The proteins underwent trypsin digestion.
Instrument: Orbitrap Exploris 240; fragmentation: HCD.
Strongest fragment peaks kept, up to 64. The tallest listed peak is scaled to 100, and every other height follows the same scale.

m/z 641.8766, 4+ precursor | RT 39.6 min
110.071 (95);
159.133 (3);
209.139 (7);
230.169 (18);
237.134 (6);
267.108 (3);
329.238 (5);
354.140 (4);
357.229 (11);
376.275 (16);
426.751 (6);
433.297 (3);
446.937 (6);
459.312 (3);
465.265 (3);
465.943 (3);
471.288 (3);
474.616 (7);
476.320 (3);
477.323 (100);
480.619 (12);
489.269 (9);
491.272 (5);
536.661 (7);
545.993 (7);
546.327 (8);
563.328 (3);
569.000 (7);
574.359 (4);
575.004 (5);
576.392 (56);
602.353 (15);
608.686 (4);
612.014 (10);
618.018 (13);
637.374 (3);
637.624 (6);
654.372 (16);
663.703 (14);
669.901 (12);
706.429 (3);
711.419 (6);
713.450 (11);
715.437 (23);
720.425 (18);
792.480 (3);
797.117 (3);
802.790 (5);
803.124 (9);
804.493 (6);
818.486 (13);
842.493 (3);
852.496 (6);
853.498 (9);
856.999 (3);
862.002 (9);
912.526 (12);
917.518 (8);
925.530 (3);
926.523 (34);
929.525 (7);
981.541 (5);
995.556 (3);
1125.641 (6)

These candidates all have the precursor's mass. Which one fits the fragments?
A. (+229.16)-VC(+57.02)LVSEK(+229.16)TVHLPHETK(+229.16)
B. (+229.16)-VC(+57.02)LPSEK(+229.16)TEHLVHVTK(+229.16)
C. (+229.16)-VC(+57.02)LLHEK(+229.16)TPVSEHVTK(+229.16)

Best fit: C

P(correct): 0.99
Annotated peaks: 110.071 -> imm. H, 209.139 -> int HV-CO, 230.169 -> whole tag, 237.134 -> int HV, 267.108 -> int HE, 329.238 -> b1, 354.140 -> int SEH, 357.229 -> y4++, 376.275 -> y1, 426.751 -> b5++, 446.937 -> b7+++, 459.312 -> y2-H2O, 465.265 -> y6++, 477.323 -> y2, 480.619 -> b8+++, 489.269 -> b2, 491.272 -> b6++, 545.993 -> b10+++, 546.327 -> b10+++ 13C, 563.328 -> y8++, 574.359 -> a3, 575.004 -> b11+++, 576.392 -> y3, 602.353 -> b3, 618.018 -> b12+++, 637.374 -> precursor-H2O++++, 637.624 -> precursor-NH3++++, 663.703 -> b13+++, 669.901 -> b7++, 711.419 -> b8-H2O++, 713.450 -> y4, 715.437 -> b4, 720.425 -> b8++, 792.480 -> y10++, 818.486 -> b10++, 842.493 -> y5, 852.496 -> b5, 856.999 -> y11++, 862.002 -> b11++, 917.518 -> b12-H2O++, 925.530 -> y12++, 926.523 -> b12++, 929.525 -> y6, 981.541 -> b6, 1125.641 -> y8